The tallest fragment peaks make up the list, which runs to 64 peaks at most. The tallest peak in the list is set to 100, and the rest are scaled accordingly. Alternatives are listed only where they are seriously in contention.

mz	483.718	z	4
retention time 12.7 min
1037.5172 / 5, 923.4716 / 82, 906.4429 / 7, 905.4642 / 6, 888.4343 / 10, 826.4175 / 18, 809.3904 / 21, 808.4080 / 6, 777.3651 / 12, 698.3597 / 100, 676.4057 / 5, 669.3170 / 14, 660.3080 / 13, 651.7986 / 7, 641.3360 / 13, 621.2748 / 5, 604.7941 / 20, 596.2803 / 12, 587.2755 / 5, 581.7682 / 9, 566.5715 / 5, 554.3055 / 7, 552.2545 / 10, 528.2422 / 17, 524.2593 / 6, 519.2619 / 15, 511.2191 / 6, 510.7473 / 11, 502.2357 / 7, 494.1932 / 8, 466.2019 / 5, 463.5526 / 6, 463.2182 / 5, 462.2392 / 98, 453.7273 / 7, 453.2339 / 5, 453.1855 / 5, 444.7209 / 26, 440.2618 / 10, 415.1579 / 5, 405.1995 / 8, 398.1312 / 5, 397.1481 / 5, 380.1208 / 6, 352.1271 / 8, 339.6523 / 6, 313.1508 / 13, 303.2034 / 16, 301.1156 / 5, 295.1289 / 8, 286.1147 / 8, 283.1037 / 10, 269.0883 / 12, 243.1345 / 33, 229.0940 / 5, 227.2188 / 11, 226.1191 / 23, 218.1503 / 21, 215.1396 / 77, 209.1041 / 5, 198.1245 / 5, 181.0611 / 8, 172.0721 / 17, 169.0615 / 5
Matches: {"QDDSVHAVNHEEHTDAK": 0.60}
Observed mass: 1930.843 Da
Ion assignments: 218.1503 = y2; 552.2545 = b10++; 581.7682 = y10-NH3++; 463.5526 = y12+++ iso1; 463.2182 = y12+++; 209.1041 = y4-NH3++
Another precursor seems to contribute: LEGNNPQGSNHGVK (3+), giving 243.1345 = b2; 303.2034 = y3; 440.2618 = y4; 528.2422 = b5; 554.3055 = y5; 641.3360 = y6; 698.3597 = y7; 826.4175 = y8; 923.4716 = y9; 1037.5172 = y10

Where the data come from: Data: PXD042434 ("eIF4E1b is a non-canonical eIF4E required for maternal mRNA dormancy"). Material from Danio rerio was analysed. Digestion enzyme: trypsin. Fragmentation = HCD.